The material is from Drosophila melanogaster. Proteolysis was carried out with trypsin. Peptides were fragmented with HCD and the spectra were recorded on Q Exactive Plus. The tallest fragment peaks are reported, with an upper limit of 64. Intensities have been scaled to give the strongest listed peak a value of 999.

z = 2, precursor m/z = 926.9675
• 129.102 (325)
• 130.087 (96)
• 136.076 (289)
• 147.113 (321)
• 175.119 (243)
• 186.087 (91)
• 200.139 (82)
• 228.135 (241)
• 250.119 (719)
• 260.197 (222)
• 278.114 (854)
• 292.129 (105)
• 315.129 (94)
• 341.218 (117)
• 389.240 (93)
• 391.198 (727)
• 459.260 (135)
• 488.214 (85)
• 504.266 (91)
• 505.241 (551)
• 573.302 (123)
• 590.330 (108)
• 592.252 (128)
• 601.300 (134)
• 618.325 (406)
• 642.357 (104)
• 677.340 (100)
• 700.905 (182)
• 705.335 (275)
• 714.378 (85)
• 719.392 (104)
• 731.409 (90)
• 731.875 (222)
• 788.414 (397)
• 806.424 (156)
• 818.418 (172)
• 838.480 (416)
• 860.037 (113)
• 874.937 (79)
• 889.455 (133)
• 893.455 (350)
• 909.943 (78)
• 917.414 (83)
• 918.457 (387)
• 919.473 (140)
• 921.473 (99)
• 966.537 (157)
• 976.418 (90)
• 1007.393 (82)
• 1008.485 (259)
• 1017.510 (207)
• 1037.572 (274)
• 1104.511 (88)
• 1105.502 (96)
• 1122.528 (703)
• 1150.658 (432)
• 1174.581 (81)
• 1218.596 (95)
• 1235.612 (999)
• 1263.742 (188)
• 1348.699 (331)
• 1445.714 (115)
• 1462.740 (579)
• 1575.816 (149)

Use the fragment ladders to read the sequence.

The precursor, m/z 926.9675 with charge state 2+, has neutral mass 1851.920 Da.

From a start of water plus a proton (19.018), the y ions read from the C-terminal end:
y1 147.113: +128.095 = K
y2 260.197: +113.084 = L/I
y3 389.240: +129.043 = E
y4 504.266: +115.026 = D
y6 719.392: +215.126 = perhaps K + S (order unknown)
y7 806.424: +87.032 = S
y8 893.455: +87.031 = S
y9 1008.485: +115.030 = D
y10 1122.528: +114.043 = N
y11 1235.612: +113.084 = L/I
y12 1348.699: +113.087 = L/I
y13 1462.740: +114.041 = N
y14 1575.816: +113.076 = L/I
MH+ exceeds the last y ion by 277.11, corresponding to perhaps N + Y (order unknown)

b ions in order from the N-terminus, measured from a proton (1.007):
b2 278.114: +277.107 = perhaps N + Y (order unknown)
b3 391.198: +113.084 = L/I
b4 505.241: +114.043 = N
b5 618.325: +113.084 = L/I
b6 731.409: +113.084 = L/I

So far the sequence reads <277.107>LNLLNDSS<215.126>DELK, with masses in place of the unread parts. Leu and Ile weigh the same, so both are written L.

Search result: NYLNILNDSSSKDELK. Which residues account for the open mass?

- NY: calculated 277.106, observed 277.107
- SK: calculated 215.127, observed 215.126
Its calculated mass is 1851.921 Da, and the precursor gives 1851.920.

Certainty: 99%
Fragment matches: y1 = 147.113, y2 = 260.197, y3 = 389.240, y4 = 504.266, y6 = 719.392, y7 = 806.424, y8 = 893.455, y9 = 1008.485, y10 = 1122.528, y11 = 1235.612, y12 = 1348.699, y13 = 1462.740, y13^2 = 731.875, y14 = 1575.816, y14^2 = 788.414, b2 = 278.114, b3 = 391.198, b4 = 505.241, b5 = 618.325, b6 = 731.409, y1-H2O = 129.102, y1-NH3 = 130.087, y10-H2O = 1104.511, y10-NH3 = 1105.502, y11-NH3 = 1218.596, y13-NH3 = 1445.714, b4-NH3 = 488.214, b5-NH3 = 601.300, b6-NH3 = 714.378, a2 = 250.119, a5 = 590.330, prec-NH3^2 = 918.457, internal LN-CO = 200.139, internal LN = 228.135, internal LNI = 341.218, imm. Y = 136.076